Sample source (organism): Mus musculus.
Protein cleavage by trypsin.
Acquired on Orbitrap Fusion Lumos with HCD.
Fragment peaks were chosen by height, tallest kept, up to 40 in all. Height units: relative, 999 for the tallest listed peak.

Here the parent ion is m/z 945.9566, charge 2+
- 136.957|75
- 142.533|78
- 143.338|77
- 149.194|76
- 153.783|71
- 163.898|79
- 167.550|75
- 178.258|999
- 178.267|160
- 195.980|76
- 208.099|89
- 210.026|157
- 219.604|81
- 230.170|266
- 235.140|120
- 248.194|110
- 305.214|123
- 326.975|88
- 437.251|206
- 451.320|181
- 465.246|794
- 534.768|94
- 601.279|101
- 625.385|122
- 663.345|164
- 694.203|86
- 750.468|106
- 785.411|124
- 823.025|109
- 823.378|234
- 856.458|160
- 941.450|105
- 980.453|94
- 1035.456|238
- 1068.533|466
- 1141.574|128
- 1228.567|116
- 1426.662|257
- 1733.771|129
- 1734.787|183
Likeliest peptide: [TMTpro]-C[Carbamidomethyl]PTC[Carbamidomethyl]PDAC[Carbamidomethyl]SSK[TMTpro] (0.99)
Molecular formula: C64[13C]14H129N17[15N]4O26S3; Precursor error: +2.9 ppm; Share of listed intensity explained: 47%; Protein match: Integrin beta-5 (Itgb5, O70309); Protein positions: 628-638; Organism: Mus musculus; Observed mass: 1889.899 Da
Explained peaks: y1 = 451.320 | y3 = 625.385 | y4 = 785.411 | y5 = 856.458 | y7 = 1068.533 | y7^2+ = 534.768 | y8 = 1228.567 | y10 = 1426.662 | b1 = 465.246 | b3 = 663.345 | b4 = 823.378 | b6 = 1035.456 | a1 = 437.251 | intact tag = 305.214